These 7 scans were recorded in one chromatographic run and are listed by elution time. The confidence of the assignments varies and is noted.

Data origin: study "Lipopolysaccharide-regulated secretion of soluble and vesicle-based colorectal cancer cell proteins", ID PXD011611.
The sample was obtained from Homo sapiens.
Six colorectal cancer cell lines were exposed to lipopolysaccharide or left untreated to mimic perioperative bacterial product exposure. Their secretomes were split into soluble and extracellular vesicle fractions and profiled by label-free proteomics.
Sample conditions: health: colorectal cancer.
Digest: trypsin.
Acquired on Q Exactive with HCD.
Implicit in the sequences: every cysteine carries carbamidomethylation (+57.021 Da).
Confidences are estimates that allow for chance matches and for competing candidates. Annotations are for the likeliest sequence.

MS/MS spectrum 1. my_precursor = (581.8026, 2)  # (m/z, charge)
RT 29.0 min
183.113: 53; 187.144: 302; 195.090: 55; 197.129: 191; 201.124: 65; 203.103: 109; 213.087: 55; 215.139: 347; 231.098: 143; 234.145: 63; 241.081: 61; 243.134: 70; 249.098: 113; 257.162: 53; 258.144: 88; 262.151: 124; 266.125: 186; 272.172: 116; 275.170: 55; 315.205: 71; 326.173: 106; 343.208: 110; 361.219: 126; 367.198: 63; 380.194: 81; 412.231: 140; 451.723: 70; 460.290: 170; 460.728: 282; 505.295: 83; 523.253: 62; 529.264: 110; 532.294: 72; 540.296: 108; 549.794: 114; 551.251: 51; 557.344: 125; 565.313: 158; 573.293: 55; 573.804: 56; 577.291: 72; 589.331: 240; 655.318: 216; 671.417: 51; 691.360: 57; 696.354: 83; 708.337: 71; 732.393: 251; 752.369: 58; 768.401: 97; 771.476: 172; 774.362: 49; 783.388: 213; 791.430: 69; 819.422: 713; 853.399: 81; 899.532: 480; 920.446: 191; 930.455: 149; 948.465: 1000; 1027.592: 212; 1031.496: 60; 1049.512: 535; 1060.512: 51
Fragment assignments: 187.14 a2; 197.13 b2-H2O; 203.10 internal TE-CO; 213.09 internal TE-H2O; 215.14 b2; 231.10 internal TE; 262.15 y2; 326.17 b3-H2O; 343.21 y3-H2O; 361.22 y3; 460.29 y4; 573.29 precursor-NH3²⁺; 589.33 y5; 732.39 y6; 819.42 y7; 930.46 y8-H2O; 948.47 y8; 1031.50 y9-H2O; 1049.51 y9
Candidate sequences:
1. ITESE[Methyl]EVVSR	fairly high
Formula: C48H83N13O20 | Monoisotopic mass: 1161.5877 Da | Precursor error: +2.5 ppm | Matched intensity: 50% | Bond coverage: 8 of 9 | Protein: Prelamin-A/C (LMNA, P02545) | Observed mass: 1161.591 Da

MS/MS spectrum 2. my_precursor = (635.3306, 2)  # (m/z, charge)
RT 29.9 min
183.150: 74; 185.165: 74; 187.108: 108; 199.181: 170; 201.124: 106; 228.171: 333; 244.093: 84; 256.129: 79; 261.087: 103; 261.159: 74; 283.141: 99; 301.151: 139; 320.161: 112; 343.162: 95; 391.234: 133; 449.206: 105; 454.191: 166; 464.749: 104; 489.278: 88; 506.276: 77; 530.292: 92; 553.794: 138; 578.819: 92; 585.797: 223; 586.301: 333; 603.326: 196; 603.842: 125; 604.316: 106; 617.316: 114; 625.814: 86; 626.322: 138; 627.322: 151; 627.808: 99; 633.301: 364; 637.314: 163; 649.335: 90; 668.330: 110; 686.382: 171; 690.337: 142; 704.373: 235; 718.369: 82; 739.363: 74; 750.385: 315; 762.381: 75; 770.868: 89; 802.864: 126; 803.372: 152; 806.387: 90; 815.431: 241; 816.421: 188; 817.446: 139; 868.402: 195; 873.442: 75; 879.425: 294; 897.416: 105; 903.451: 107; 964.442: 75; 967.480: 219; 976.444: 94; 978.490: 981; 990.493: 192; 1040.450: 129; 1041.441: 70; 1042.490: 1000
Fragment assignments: 228.17 b2; 391.23 b3; 506.28 y4; 553.79 y9-CH4SO²⁺; 585.80 y9²⁺; 626.32 precursor-H2O²⁺; 649.34 y5; 686.38 y6-CH4SO; 750.39 y6; 815.43 y7-CH4SO; 879.43 y7; 978.49 y8-CH4SO; 1042.49 y8
Candidate sequences:
1. VKYETE[Methyl]LAM[Oxidation]R	fairly high
Formula: C55H92N14O18S | Monoisotopic mass: 1268.6435 Da | Precursor error: +2.5 ppm | Matched intensity: 39% | Bond coverage: 6 of 9 | Protein: Keratin, type I cytoskeletal 18 (KRT18, P05783) | Observed mass: 1268.647 Da

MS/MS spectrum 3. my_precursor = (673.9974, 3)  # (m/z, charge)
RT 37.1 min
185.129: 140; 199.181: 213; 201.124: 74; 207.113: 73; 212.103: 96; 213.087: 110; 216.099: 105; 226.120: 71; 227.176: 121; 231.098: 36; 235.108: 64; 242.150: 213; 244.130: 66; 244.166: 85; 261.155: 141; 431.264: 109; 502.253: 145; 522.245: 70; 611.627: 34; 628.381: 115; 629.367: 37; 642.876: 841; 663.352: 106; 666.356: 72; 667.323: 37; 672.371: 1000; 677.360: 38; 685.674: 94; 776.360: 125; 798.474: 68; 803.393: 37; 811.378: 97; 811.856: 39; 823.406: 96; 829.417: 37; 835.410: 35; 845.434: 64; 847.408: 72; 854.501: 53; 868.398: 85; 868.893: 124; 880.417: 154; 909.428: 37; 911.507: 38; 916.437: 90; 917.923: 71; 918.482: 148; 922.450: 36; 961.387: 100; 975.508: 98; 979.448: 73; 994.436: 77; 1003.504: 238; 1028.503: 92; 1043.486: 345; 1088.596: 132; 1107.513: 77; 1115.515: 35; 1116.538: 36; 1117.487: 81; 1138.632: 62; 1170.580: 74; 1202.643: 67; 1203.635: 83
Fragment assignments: 185.13 b2; 667.32 y12²⁺; 677.36 y6; 811.38 y14²⁺; 868.40 y15²⁺; 868.89 y15²⁺ isotope; 909.43 y16-NH3²⁺; 917.92 y16²⁺; 1170.58 y11
Candidate sequences:
1. ALVNCQYSSATFSTGERK as its M+1 isotope	medium
Observed mass: 2018.970 Da (M+1 peak)

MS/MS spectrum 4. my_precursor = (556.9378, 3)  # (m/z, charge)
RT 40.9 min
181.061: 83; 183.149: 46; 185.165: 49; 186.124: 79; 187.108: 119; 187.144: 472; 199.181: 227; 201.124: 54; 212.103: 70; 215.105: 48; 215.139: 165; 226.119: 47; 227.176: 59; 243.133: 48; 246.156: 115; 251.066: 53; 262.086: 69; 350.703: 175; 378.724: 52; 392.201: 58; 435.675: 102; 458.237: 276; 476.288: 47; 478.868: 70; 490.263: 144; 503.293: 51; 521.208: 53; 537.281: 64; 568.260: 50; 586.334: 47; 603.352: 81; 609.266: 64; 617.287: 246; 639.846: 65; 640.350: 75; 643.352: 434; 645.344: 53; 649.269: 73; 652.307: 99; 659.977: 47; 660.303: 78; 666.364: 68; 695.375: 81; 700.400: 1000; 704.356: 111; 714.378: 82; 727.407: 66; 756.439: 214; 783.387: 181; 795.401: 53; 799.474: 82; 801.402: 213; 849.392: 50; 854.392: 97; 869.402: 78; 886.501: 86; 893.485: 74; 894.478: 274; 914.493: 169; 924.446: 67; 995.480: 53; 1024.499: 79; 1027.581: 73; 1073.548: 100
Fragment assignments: 262.09 b2; 350.70 y6²⁺; 435.68 b7²⁺; 490.26 y4; 603.35 y5; 639.85 y11²⁺; 640.35 y11²⁺ isotope; 700.40 y6; 799.47 y7
Candidate sequences:
1. NM[Oxidation]Q[Deamidated]NVEHVPLSLDR	medium
2. NM[Oxidation]QN[Deamidated]VEHVPLSLDR	very low
3. N[Deamidated]M[Oxidation]QNVEHVPLSLDR	very low
These differ only in where the modification sits.
Observed mass: 1667.792 Da

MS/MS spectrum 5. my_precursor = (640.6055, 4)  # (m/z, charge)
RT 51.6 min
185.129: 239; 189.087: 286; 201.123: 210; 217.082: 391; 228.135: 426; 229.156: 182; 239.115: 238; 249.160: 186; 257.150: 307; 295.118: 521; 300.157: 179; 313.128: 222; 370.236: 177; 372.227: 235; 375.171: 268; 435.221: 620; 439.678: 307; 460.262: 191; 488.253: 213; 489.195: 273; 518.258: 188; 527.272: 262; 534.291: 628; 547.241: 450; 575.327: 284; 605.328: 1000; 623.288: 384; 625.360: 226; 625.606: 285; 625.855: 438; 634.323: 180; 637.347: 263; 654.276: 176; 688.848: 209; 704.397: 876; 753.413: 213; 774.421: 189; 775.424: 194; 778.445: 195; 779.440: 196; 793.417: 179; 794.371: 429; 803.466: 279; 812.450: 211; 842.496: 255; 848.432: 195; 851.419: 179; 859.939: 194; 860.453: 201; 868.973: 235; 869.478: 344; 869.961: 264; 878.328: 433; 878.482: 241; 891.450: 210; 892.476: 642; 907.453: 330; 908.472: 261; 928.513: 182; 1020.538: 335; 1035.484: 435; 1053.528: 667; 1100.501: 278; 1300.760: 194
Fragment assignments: 228.14 b3; 375.17 b4; 435.22 y5; 460.26 a5; 488.25 b5; 534.29 y6; 605.33 y7; 625.86 y25⁴⁺; 704.40 y8; 775.42 b24³⁺; 778.45 b8-CH4SO; 803.47 y9; 868.97 b17-H2O²⁺; 869.48 b17-H2O²⁺ isotope
Candidate sequences:
1. GGIM[Oxidation]LPEKSQGKVLQATVVAVGSGSK as its M+2 isotope	low
2. GGIM[Oxidation]LPEKSQGKVLQ[Deamidated]ATVVAVGSGSK as its M+1 isotope	very low
3. GGIM[Oxidation]LPEKSQ[Deamidated]GKVLQATVVAVGSGSK as its M+1 isotope	very low
The 1 Da shift has two readings: isotope or deamidation.
Protein: 10 kDa heat shock protein, mitochondrial (HSPE1, P61604) | Observed mass: 2558.393 Da (M+2 peak)

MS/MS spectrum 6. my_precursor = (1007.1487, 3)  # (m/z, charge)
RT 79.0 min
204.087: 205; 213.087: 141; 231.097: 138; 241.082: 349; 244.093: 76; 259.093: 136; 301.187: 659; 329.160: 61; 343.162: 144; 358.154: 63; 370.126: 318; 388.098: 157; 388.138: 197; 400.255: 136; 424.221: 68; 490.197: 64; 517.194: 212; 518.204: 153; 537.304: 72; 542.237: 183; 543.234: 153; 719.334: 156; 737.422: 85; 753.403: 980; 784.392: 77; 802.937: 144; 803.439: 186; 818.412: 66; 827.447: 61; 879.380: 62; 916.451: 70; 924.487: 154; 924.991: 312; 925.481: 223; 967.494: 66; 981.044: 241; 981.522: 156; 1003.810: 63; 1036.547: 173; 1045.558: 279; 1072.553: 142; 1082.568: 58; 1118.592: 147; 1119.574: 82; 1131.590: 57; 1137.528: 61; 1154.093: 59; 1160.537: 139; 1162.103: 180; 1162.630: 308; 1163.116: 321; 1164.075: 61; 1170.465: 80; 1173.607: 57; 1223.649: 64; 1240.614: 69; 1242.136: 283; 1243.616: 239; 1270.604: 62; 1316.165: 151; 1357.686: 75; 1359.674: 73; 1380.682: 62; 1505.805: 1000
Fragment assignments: 231.10 a2; 241.08 b2-H2O; 244.09 internal NE; 259.09 b2; 343.16 internal NEV; 370.13 b3-H2O; 388.14 b3; 424.22 y3; 517.19 b4-H2O; 537.30 y4; 737.42 y6; 753.40 y12²⁺; 802.94 y13²⁺; 803.44 y13²⁺ isotope; 924.49 y15²⁺; 924.99 y15²⁺ isotope; 1036.55 y17-NH3²⁺; 1118.59 y18²⁺; 1162.10 y19²⁺; 1170.47 b9; 1242.14 y20²⁺; 1505.81 y12
Candidate sequences:
1. EEEFCSFQINEVPWEDKISILNYK as its M+2 isotope	fairly high
Formula: C137H201N31O44S | Monoisotopic mass: 3016.4164 Da | Matched intensity: 49% | Bond coverage: 11 of 23 | Protein: Cystatin-D (CST5, P28325) | Observed mass: 3018.424 Da (M+2 peak)

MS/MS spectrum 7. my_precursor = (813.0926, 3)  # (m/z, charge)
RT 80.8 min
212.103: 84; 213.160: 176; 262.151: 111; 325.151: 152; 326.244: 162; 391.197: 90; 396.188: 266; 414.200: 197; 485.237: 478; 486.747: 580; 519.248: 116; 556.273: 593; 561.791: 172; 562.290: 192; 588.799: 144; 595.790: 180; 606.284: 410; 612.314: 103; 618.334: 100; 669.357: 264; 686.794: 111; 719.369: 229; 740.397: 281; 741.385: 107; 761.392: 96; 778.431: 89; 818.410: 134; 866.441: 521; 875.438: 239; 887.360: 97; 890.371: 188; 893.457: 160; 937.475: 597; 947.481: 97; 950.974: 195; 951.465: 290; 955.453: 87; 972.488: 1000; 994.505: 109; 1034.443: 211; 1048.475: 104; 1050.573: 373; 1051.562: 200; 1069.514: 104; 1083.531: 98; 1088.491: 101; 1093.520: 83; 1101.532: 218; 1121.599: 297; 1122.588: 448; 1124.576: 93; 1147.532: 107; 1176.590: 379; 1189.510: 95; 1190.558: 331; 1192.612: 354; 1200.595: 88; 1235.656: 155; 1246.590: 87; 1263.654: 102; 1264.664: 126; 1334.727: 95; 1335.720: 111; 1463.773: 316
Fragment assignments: 212.10 internal PGG; 486.75 y11²⁺; 561.79 b8²⁺; 562.29 b8²⁺ isotope; 618.33 b9²⁺; 761.39 y8; 818.41 y9; 866.44 b15²⁺; 875.44 y10; 955.45 y11-NH3; 972.49 y11; 994.51 b7; 1083.53 y12-H2O; 1101.53 y12; 1122.59 b8; 1200.60 y13; 1235.66 b9; 1334.73 b10; 1335.72 b10 isotope; 1463.77 b11
Candidate sequences:
1. LWYRDFLQLVEPGGGGSANSLR as its M+2 isotope	fairly high
Formula: C110H167N31O32 | Monoisotopic mass: 2434.2393 Da | Matched intensity: 35% | Bond coverage: 9 of 21 | Protein: Semaphorin-3B (SEMA3B, Q13214) | Observed mass: 2436.256 Da (M+2 peak)